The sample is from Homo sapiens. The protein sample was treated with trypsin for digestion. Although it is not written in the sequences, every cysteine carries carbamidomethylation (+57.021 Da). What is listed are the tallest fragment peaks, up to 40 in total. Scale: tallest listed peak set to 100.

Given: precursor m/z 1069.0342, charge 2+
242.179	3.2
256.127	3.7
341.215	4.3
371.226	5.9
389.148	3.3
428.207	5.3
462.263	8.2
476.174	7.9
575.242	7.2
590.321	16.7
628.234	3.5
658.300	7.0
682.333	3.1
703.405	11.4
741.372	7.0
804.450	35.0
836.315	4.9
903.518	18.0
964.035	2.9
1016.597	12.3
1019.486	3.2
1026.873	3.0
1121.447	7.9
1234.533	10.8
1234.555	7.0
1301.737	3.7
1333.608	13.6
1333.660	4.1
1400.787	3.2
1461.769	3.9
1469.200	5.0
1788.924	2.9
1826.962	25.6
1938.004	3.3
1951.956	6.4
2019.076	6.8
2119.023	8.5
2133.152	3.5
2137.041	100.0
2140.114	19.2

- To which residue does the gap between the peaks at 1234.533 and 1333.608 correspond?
  Subtraction gives 99.075, which matches the residue mass of valine (V) (99.068).

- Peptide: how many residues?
  19 amino acid residues.

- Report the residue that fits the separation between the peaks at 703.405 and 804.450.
  The residue mass of threonine (T) is 101.048, which matches the gap of 101.045.

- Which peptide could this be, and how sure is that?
  * VSCLDTCGDLLVTLQSLSR 0.99

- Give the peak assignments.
    2137.041 p+
  804.450 y7+
  903.518 y8+
  590.321 y5+
  1333.608 b12+
  1016.597 y9+
  703.405 y6+
  1234.533 b11+
  462.263 y4+
  1121.447 b10+
  476.174 internal-SCLD
  575.242 b5+
  836.315 b7+
  1461.769 y13+
  1301.737 y12+
  389.148 internal-CLD
  1019.486 y18++